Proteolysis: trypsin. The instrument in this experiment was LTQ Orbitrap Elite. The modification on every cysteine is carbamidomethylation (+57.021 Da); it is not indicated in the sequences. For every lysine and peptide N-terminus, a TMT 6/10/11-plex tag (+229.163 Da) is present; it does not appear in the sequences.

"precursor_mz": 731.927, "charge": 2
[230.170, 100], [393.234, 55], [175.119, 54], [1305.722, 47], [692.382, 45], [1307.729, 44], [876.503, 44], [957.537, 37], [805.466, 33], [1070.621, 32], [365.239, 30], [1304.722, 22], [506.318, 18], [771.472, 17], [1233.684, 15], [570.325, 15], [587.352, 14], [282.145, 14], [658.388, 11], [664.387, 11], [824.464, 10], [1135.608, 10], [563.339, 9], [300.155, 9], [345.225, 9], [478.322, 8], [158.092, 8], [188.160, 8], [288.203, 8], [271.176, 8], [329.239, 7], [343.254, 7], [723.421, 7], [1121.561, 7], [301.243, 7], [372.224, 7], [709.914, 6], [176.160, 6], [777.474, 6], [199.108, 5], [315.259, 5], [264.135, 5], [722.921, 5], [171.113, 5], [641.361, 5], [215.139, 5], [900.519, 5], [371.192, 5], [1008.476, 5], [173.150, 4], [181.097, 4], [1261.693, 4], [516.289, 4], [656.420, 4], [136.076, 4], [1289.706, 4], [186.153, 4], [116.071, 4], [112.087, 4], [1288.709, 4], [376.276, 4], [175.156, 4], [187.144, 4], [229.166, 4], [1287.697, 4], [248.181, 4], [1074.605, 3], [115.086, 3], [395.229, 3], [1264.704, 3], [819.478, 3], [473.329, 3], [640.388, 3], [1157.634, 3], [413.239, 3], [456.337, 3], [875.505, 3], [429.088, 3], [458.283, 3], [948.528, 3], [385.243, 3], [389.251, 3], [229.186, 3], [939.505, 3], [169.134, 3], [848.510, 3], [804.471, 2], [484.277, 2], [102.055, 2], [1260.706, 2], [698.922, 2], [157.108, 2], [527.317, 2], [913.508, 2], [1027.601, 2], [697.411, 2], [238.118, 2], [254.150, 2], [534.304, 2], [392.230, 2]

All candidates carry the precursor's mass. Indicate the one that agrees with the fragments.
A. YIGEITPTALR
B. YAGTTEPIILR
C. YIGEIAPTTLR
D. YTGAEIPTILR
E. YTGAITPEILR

Chosen: C (YIGEIAPTTLR).

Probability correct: 0.99
Assignments: immonium E = 102.06, immonium R-NH3 = 112.09, immonium Y = 136.08, y1-H2O = 157.11, y1-NH3 = 158.09, IG internal = 171.11, y1 = 175.12, PT-H2O internal = 181.10, TL-CO internal = 187.14, PT internal = 199.11, TL internal = 215.14, whole tag = 230.17, y2-NH3 = 271.18, IGE-H2O internal = 282.15, y2 = 288.20, IGE internal = 300.16, a1 = 365.24, GEIA internal = 371.19, y3-NH3 = 372.22, y3 = 389.25, b1 = 393.23, IGEI internal = 413.24, a2 = 478.32, b2 = 506.32, b3 = 563.34, y5-NH3 = 570.33, y5 = 587.35, y6-NH3 = 641.36, y6 = 658.39, a4 = 664.39, b4 = 692.38, prec-H2O++ = 722.92, prec-H2O++ M+1 = 723.42, y7 = 771.47, a5 = 777.47, b5 = 805.47, a6 = 848.51, b6 = 876.50, y8 = 900.52, y9 = 957.54, y10 = 1070.62, b8 = 1074.61, b9-H2O = 1157.63